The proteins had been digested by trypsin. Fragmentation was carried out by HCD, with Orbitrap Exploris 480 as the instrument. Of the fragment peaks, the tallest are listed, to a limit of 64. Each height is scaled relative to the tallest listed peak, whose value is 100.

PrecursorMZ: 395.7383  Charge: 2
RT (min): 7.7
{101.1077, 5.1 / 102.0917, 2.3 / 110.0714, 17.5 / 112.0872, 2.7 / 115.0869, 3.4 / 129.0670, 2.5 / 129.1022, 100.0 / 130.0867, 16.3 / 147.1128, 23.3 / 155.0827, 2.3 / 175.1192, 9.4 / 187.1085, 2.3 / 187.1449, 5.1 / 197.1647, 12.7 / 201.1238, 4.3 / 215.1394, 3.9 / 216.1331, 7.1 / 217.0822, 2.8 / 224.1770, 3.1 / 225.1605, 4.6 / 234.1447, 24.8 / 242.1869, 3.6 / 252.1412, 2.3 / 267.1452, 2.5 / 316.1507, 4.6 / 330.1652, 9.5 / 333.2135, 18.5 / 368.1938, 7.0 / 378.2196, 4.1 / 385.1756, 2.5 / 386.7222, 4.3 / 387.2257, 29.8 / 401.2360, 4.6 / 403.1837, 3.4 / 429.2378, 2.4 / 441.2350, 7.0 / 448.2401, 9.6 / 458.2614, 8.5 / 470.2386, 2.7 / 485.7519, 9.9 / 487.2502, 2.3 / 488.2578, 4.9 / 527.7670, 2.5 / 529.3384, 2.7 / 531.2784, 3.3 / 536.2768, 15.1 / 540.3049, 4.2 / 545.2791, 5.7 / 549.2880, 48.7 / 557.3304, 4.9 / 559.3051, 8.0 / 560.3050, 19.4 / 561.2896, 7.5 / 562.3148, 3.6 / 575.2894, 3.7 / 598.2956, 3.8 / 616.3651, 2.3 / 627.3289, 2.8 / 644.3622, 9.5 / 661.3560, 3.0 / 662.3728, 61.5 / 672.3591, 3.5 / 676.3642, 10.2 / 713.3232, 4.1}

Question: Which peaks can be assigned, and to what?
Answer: 101.11: a1+, 129.10: y1-H2O+, 130.09: y1-NH3+, 147.11: y1+, 187.11: int. VS, 187.14: int. LT-CO, 215.14: int. LT, 216.13: y2-H2O+, 217.08: int. TD, 224.18: b2-H2O+, 225.16: b2-NH3+, 234.14: y2+, 242.19: b2+, 316.15: int. TDV, 330.17: int. LTD, 333.21: y3+, 387.23: precursor-NH3++, 403.18: int. TDVS, 429.24: int. LTDV, 441.24: b4-NH3+, 448.24: y4+, 458.26: b4+, 529.34: a5+, 531.28: y5-H2O+, 540.30: b5-NH3+, 549.29: y5+, 557.33: b5+, 616.37: a6+, 627.33: b6-NH3+, 644.36: b6+, 662.37: y6+

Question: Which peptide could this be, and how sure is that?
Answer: KLTDVSK
Chance of being right: 99%
Other candidates: none

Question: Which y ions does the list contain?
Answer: y1, y2, y3, y4, y5 and y6.

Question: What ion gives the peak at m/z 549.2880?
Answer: m/z 549.2880 represents y5+, namely the last 5 residues (TDVSK), charge 1+.

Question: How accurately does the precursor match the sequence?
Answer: Calculation gives m/z 395.7371, hence an error of +3.1 ppm.